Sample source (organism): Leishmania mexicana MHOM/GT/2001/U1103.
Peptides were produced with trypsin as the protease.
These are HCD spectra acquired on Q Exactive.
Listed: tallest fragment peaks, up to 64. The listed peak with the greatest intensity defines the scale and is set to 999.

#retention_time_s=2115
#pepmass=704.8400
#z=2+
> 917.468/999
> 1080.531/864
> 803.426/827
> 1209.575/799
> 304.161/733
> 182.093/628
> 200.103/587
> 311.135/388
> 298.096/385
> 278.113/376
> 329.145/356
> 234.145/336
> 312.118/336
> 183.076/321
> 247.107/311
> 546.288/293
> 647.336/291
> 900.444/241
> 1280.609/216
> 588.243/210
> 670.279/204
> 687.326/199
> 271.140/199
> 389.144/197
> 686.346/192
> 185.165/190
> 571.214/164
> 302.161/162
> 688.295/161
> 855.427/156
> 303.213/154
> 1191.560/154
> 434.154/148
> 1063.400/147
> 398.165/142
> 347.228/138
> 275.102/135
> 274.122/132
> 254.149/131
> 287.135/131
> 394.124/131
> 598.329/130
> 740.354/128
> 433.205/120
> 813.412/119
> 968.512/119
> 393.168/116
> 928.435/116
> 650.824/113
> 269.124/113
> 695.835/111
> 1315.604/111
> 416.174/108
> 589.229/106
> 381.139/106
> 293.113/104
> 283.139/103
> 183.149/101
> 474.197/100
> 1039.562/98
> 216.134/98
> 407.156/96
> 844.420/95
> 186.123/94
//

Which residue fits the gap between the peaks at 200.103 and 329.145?
Delta = 129.042; match: glutamate (E) (residue mass 129.043).

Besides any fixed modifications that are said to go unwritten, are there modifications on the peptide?
No.

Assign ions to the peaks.
917.47 y8
1080.53 y9
803.43 y7
1209.58 y10
304.16 y2
182.09 b2-H2O
200.10 b2
311.14 b3-H2O
278.11 internal YN
329.15 b3
312.12 b3-NH3
183.08 b2-NH3
546.29 y4
647.34 y5
900.44 y8-NH3
1280.61 y11
588.24 b5-H2O
687.33 y6-NH3
271.14 internal NVG
389.14 internal EYN-H2O
686.35 y6-H2O
688.30 b6-NH3
1191.56 y10-H2O
275.10 internal EY-H2O
287.14 y2-NH3
433.21 y3
695.84 prec-H2O++
416.17 y3-NH3
589.23 b5-NH3
293.11 internal EY
474.20 b4-H2O
407.16 internal EYN

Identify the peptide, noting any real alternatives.
QAEYNVGTLEER [99%]
Looks chimeric with: HC[Carbamidomethyl]LC[Carbamidomethyl]VYDDLSK, charge 2, m/z 705.32; its peaks: y2 234.15, b2 298.10, y3 347.23, b4 571.21, b5 670.28, b8 1063.40